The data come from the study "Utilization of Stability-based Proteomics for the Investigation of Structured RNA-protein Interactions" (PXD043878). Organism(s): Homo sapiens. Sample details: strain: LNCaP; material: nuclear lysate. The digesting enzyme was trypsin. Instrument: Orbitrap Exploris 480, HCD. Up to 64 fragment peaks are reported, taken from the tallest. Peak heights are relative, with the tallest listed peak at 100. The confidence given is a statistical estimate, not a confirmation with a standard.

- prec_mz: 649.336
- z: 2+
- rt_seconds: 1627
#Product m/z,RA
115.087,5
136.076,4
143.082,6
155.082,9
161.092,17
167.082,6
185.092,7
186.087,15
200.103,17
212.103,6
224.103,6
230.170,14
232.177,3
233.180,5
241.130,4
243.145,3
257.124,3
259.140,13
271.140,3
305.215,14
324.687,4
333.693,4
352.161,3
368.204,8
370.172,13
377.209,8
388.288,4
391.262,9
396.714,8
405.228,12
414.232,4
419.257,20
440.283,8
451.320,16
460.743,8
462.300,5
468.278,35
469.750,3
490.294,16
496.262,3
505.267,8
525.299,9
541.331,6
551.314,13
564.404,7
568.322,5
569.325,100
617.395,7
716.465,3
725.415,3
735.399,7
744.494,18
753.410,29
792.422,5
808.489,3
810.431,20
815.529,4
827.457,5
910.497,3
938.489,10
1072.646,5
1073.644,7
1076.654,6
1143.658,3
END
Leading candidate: [TMTpro]-YTPSGQAGAAA
Conf.: high, 99%
Molecular formula: C50[13C]7H89N13[15N]2O19 | Bonds covered: 6 of 10 | Organism: Homo sapiens | Residues whose order the peaks leave open: P3-S4, A7-A9
Fragment ions: 136.08 immonium Y; 143.08 y2-18; 161.09 y2; 200.10 internal-AGA; 257.12 internal-GQA; 271.14 y4-18; 305.22 whole tag; 370.17 internal-PSGQ; 440.28 a1; 468.28 b1; 541.33 a2; 551.31 b2-18; 569.33 b2; 725.42 a4; 735.40 b4-18; 753.41 b4; 792.42 b5-18; 810.43 b5; 910.50 a6; 938.49 b6